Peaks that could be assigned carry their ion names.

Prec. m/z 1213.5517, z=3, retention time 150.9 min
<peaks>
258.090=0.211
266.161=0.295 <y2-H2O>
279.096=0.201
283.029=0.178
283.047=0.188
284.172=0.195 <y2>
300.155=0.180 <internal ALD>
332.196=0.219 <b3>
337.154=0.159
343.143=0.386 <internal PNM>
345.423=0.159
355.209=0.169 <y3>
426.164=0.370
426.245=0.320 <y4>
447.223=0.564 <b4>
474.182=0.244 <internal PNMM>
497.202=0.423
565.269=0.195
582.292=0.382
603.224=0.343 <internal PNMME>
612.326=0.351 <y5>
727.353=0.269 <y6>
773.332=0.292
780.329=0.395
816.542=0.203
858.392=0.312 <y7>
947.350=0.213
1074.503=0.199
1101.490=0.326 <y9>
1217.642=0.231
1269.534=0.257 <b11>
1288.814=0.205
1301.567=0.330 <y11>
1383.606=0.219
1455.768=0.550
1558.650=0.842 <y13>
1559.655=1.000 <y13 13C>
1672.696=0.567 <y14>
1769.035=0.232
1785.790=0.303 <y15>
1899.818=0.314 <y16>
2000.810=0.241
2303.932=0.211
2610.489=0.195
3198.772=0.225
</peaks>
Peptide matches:
* FALDYPNMMEGLMLLNINPC[Carbamidomethyl]AEGWMDWAAHK, probability 0.99
PTMs: carbamidomethylation on C20
Formula: C163H240N40O45S5
Calculated mass: 3637.6325 Da
Mass error: +0.2 ppm
Bonds covered: 15 of 30
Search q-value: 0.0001
Protein: N-myc downstream regulated 1a (NDRG1, A0A671Y858)
Location: 161-191
Species: Sparus aurata
Neutral mass: 3637.633 Da
Residues whose order the peaks leave open: F1-L3, Y5-G11, L12-L15, P19-C20, A21-E22, G23-W24, H30-K31

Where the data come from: The specimen is from Sparus aurata. Experimental condition: material: liver; trial: net handling; time: 45 days. For digestion, trypsin was used. MS instrument: Q Exactive.